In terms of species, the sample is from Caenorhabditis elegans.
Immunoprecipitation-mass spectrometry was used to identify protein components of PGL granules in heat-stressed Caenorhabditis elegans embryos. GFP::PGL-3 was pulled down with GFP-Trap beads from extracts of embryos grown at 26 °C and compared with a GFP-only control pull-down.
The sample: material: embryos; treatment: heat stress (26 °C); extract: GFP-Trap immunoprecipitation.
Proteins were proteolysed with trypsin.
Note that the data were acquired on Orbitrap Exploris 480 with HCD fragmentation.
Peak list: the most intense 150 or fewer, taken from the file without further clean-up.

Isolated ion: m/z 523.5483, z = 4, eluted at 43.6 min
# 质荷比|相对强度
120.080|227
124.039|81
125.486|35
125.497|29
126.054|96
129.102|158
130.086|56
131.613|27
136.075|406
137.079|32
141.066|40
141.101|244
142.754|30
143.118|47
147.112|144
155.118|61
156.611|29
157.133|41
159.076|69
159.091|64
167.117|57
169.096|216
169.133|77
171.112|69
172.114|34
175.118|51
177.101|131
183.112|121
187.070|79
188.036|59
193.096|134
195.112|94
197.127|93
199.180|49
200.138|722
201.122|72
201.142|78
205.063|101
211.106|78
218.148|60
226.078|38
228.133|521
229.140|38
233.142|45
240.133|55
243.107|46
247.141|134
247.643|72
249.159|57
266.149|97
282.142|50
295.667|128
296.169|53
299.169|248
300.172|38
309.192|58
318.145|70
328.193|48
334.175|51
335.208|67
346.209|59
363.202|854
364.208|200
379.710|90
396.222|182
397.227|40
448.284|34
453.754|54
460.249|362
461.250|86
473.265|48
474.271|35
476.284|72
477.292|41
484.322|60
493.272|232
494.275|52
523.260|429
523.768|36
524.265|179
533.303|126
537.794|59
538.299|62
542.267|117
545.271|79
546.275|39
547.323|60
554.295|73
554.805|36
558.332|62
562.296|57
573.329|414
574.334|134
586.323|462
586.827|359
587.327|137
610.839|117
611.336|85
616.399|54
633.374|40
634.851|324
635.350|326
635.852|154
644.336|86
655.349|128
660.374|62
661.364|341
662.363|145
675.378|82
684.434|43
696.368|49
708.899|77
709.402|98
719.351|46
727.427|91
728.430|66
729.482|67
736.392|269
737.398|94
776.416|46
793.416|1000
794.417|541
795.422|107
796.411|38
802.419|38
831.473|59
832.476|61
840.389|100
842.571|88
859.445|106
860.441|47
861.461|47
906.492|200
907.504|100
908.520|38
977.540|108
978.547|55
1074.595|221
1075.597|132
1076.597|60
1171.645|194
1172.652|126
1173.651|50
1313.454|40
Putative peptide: KAFTNLPVIGDNHTVPIVR (90%)
Modifications: none | Molecular formula: C95H155N27O26 | Precursor error: +0.2 ppm | Intensity explained: 11% | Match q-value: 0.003 | Organism: Caenorhabditis elegans | Precursor neutral mass: 2090.164 Da
Annotation: 175.12 = y1+, 484.32 = y4+, 684.43 = y6+, 554.30 = y10++, 610.84 = y11++, 660.37 = y12++, 708.90 = y13++, 200.14 = b2+, 562.30 = b5+, 675.38 = b6+, 183.11 = b2-NH3+, 545.27 = b5-NH3+, 120.08 = imm F, 201.14 = b2+ isotope, 546.28 = b5-NH3+ isotope, 611.34 = y11++ isotope, 709.40 = y13++ isotope